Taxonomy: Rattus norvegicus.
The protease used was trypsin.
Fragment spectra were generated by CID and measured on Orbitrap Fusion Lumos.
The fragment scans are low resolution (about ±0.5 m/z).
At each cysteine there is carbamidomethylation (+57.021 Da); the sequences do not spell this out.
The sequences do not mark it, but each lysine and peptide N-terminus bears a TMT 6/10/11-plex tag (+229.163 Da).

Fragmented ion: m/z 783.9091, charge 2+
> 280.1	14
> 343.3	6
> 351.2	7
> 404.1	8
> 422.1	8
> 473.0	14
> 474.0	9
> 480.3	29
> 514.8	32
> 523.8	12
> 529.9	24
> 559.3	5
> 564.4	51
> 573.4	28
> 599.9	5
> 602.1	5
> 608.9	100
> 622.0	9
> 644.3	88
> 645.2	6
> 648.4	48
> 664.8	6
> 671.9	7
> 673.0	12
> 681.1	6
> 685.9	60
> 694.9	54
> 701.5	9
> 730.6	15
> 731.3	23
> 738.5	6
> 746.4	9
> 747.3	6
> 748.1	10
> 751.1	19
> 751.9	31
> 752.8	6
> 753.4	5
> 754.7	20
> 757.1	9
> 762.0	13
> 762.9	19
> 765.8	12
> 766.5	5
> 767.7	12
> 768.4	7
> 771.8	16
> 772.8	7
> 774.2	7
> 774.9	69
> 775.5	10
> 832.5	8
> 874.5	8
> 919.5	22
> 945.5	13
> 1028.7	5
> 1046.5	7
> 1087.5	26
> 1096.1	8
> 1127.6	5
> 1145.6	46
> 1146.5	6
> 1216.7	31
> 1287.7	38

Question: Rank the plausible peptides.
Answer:
  LHPAPEATVAATC (very high, 99%)

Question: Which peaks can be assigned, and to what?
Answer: 608.9 (b10 2+), 644.3 (b11 2+), 774.9 (precursor-H2O 2+), 694.9 (b12 2+), 648.4 (b4), 1145.6 (b9), 1287.7 (b11), 1216.7 (b10), 480.3 (b2), 573.4 (b9 2+), 1087.5 (y11), 919.5 (y9), 280.1 (y2), 945.5 (b7), 523.8 (b8 2+), 404.1 (y4-H2O), 422.1 (y4), 874.5 (b6), 1046.5 (b8), 351.2 (y3), 343.3 (b1), 1146.5 (b9 13C), 1127.6 (b9-H2O), 559.3 (b3-H2O), 1028.7 (b8-H2O)